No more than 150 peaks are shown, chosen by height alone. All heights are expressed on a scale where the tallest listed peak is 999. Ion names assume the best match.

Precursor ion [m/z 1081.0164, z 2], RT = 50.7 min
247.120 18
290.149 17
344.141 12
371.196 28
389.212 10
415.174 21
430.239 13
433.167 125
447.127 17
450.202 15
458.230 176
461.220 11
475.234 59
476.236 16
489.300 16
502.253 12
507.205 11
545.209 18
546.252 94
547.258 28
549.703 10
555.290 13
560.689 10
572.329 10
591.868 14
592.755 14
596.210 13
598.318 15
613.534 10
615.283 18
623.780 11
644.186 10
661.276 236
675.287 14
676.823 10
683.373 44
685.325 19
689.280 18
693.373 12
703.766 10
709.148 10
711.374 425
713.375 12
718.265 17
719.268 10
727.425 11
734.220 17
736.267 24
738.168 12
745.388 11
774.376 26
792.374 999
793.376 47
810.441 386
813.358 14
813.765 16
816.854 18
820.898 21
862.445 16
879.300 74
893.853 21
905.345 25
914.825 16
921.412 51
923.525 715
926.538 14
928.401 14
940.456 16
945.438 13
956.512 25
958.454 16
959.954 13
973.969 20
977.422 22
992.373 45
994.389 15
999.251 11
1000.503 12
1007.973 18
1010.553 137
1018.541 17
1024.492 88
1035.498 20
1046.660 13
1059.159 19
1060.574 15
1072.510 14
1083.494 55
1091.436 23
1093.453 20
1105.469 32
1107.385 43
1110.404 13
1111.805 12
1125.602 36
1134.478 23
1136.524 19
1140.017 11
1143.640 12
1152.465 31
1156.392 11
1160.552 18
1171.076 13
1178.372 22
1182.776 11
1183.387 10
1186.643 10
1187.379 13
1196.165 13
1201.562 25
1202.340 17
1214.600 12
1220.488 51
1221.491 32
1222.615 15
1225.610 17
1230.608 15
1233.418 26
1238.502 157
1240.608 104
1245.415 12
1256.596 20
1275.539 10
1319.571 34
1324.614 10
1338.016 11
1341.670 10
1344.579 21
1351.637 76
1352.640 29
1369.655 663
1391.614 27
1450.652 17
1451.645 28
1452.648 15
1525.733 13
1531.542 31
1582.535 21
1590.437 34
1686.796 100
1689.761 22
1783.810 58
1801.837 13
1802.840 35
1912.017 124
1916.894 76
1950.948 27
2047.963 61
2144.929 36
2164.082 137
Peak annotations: y7+ 792.374, b9+ 923.525, b13+ 1369.655, b7+ 711.374, b8+ 810.441, int PGYDLD 661.276, b4+ 458.230, y11+ 1238.502, b10+ 1010.553, int PGYD 433.167, b12+ 1240.608, b16+ 1686.796, int PGYDL 546.252, y19++ 1024.492, b13-H2O+ 1351.637, y19+ 2047.963, y4+ 475.234, b17-H2O+ 1783.810, y11-H2O+ 1220.488, y8+ 921.412, y7+ iso1 793.376, a7+ 683.373, b11+ 1125.602, y11-H2O+ iso1 1221.491, b13-H2O+ iso1 1352.640, y13+ iso1 1451.645, int PGYDL iso1 547.258, b3+ 371.196, y7-H2O+ 774.376, y18++ 973.969, b13++ 685.325, y13+ 1450.652, int SDDE 447.127, y4+ iso1 476.236, b12-H2O+ 1222.615, y13+ iso2 1452.648, p-NH3++ 1072.510, a4+ 430.239, b5+ 555.290, b17+ 1801.837, int DLD 344.141, b7-H2O+ 693.373, int YDLD 507.205, a13+ 1341.670, b13-NH3++ 676.823
Possible identities: {"[Acetyl]-ATRSPGVVISDDEPGYDLDL": "very high"}
Mods: acetylation on the N-terminus | Theoretical neutral mass: 2160.0223 Da | Neutral mass: 2160.018 Da

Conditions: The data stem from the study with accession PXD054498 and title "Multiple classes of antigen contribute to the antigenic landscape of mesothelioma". The sample derives from Homo sapiens. Sample conditions: material: pleural effusion cells; clinical group: epithelioid malignant pleural mesothelioma; extract: HLA class I peptides (W6/32 immunoprecipitation). Digestion: none; peptides measured without protease treatment. Spectra from Bruker Daltonics timsTOF series.